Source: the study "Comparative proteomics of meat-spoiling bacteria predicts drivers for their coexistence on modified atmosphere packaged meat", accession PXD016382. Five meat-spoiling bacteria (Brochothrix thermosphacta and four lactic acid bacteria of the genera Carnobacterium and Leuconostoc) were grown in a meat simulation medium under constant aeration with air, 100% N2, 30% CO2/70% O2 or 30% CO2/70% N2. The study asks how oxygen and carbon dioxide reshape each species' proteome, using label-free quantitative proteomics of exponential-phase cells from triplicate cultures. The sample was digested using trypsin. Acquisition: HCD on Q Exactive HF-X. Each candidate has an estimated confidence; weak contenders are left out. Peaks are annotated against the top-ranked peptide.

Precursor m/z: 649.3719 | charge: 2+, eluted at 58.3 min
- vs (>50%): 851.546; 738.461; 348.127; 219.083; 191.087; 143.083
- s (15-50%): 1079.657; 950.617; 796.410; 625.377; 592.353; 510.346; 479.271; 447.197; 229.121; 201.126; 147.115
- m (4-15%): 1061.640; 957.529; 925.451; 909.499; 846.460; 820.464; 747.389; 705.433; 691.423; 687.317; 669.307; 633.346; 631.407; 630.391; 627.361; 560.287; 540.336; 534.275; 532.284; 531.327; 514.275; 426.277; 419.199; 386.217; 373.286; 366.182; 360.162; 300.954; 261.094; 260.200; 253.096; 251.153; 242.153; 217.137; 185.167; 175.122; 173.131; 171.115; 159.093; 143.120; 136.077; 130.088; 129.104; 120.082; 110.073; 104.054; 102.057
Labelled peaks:
* 102.06 = E immonium
* 104.05 = M immonium
* 110.07 = H immonium
* 129.10 = y_1-H2O
* 130.09 = y_1-NH3
* 147.12 = y_1
* 191.09 = a_2
* 201.13 = internal EV-CO
* 219.08 = b_2
* 229.12 = internal EV
* 251.15 = internal HL
* 253.10 = internal DH
* 260.20 = y_2
* 261.09 = internal ME
* 348.13 = b_3
* 360.16 = internal MEV
* 366.18 = internal LDH
* 373.29 = y_3
* 419.20 = a_4
* 426.28 = y_7 2+
* 447.20 = b_4
* 479.27 = internal ILDH
* 510.35 = y_4
* 531.33 = y_9-H2O 2+
* 532.28 = a_5
* 540.34 = y_9 2+
* 560.29 = b_5
* 625.38 = y_5
* 738.46 = y_6
* 851.55 = y_7
* 925.45 = b_8
* 950.62 = y_8
* 1061.64 = y_9-H2O
* 1079.66 = y_9
Putative peptide: SMEVILDHLLK (99%)
Modifications: none
Share of listed intensity explained: 71%
Bonds covered: 9 of 10
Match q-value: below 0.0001
Neutral mass: 1296.729 Da